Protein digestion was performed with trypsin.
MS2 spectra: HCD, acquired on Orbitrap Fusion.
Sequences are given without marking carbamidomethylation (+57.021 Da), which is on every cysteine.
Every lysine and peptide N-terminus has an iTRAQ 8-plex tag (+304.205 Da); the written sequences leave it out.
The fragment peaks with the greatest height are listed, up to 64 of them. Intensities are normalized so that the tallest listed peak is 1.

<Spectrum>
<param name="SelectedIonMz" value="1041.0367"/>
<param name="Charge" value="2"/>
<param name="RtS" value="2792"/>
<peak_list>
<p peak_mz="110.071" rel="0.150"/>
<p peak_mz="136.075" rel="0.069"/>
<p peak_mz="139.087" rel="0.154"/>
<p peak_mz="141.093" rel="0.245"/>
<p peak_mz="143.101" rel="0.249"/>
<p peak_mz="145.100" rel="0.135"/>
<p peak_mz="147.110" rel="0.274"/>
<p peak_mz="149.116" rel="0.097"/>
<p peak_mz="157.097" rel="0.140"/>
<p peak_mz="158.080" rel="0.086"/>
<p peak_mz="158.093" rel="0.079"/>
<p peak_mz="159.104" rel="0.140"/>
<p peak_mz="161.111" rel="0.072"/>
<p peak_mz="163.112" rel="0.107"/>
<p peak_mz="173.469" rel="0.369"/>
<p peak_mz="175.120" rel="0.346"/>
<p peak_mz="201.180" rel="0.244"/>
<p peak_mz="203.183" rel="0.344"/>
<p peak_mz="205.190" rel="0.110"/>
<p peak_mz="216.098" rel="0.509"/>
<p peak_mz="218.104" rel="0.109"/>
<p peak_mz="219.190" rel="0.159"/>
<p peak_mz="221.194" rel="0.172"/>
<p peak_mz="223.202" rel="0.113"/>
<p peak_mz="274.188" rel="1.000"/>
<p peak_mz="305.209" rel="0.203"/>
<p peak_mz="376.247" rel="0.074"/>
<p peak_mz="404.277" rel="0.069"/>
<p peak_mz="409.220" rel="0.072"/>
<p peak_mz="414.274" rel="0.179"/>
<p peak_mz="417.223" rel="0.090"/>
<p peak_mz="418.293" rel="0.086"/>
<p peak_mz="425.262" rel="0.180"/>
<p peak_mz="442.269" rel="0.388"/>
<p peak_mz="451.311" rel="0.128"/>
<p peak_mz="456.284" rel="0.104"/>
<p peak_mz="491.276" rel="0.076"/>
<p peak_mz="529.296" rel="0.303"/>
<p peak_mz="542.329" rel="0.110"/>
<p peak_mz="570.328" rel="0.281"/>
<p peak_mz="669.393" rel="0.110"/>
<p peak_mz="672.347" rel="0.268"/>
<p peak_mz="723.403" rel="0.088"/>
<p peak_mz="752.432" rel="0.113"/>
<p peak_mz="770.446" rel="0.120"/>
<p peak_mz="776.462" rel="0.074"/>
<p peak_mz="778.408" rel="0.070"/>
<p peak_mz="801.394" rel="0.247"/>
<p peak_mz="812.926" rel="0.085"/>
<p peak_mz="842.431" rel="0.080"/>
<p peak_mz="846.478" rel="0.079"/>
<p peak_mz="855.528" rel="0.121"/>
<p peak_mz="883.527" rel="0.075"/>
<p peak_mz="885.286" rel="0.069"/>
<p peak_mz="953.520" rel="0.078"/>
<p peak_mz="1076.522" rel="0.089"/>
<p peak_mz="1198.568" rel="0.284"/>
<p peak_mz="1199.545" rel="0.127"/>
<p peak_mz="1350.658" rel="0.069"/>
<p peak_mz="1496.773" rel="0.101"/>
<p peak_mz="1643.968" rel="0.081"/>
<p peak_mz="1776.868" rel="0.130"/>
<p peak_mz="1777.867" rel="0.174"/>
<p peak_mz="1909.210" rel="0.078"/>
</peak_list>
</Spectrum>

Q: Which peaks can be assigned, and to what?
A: 274.188 is y2, 442.269 is b1, 175.120 is y1, 1198.568 is y10, 570.328 is b2, 672.347 is y5, 801.394 is y6, 414.274 is a1, 110.071 is immonium H, 770.446 is b4, 752.432 is b4-H2O, 669.393 is b3, 542.329 is a2, 158.093 is y1-NH3, 883.527 is b5

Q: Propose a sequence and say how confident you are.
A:
1. HQVTLPGQDEPWDVR 99%

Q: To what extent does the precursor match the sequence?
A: The expected m/z is 1041.0395, making the error -2.7 ppm.

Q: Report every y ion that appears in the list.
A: y1, y2, y5, y6 and y10.

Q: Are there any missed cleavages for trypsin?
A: No missed cleavages.